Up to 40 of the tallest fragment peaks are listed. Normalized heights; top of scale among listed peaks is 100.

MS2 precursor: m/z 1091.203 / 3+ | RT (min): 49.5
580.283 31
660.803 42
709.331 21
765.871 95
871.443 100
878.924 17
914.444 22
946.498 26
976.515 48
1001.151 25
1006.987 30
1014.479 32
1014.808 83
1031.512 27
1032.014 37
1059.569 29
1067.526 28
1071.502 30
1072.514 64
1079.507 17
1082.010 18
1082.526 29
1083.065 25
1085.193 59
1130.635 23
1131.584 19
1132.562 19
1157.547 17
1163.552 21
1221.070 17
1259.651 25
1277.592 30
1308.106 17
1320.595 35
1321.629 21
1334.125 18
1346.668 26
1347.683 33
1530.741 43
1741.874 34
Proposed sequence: AKDHQPSGPEC[Carbamidomethyl]LPLPEANAEAIDFLSSLHK
Confidence: fairly confident
Modifications: carbamidomethylation on C11; Calculated mass: 3270.5979 Da; Matched intensity: 60%; Bond coverage: 12 of 29; Precursor neutral mass: 3270.587 Da
Explained peaks: 946.50: y8 | 1059.57: y9 | 1130.64: y10 | 1259.65: y11 | 1741.87: y16 | 871.44: y16²⁺ | 976.52: y18²⁺ | 1346.67: y25²⁺ | 1067.53: y29³⁺ | 580.28: b5 | 1320.60: b12 | 660.80: b12²⁺ | 709.33: b13²⁺ | 1530.74: b14 | 765.87: b14²⁺ | 878.92: b16²⁺ | 914.44: b17²⁺ | 1006.99: b19²⁺ | 1071.50: b20²⁺ | 1163.55: b22²⁺ | 1221.07: b23²⁺ | 1085.19: parent-H2O³⁺

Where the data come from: The sample: run type: standard. Fragmentation by HCD. Source: synthetic peptides.